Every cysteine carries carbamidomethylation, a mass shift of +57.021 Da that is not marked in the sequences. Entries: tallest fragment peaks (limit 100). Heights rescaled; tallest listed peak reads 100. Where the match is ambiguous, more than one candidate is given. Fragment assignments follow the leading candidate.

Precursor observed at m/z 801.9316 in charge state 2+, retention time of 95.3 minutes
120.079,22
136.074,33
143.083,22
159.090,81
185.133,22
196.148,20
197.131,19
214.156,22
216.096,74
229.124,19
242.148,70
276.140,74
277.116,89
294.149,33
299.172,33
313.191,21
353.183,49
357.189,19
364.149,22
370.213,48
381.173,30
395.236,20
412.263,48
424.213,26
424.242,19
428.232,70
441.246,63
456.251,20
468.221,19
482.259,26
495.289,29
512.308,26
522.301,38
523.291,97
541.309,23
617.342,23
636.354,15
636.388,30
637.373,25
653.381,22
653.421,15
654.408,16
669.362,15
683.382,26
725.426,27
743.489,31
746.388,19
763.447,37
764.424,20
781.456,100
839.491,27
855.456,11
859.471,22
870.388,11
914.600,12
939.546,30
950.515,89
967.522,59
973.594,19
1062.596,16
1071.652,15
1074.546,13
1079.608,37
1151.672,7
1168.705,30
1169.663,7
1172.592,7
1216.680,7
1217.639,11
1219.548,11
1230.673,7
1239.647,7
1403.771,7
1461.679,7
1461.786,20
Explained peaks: y2+ = 294.149, y3+ = 381.173, b2+ = 242.148, b3+ = 370.213, b4+ = 441.246, b7+ = 781.456, b8+ = 967.522, b10+ = 1151.672, y2-NH3+ = 277.116, y3-NH3+ = 364.149, b3-NH3+ = 353.183, b4-NH3+ = 424.213, b5-H2O+ = 522.301, b5-NH3+ = 523.291, b7-H2O+ = 763.447, b7-NH3+ = 764.424, b8-NH3+ = 950.515, b9-H2O+ = 1062.596, a2+ = 214.156, a8+ = 939.546, AA internal = 143.083, SQ internal = 216.096, QAV internal = 299.172, LQW internal = 428.232, LQWI internal = 541.309, imm F = 120.079, imm W = 159.090
Best hit: QLQAVLQWIAASQF
Confidence: near certain, 99%
Chemical formula: C75H115N19O20
Explained intensity: 56%
Cleavages seen: 8 of 13
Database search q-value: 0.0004
Residues the ladder does not order: Q1-L2, V5-Q7, I9-A10, Q13-F14

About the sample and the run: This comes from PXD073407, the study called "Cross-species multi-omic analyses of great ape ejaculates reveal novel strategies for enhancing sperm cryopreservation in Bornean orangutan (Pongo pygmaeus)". Organisms in this study: Pan troglodytes and Pongo pygmaeus. The enzyme used for digestion was trypsin. Measured on Orbitrap Fusion.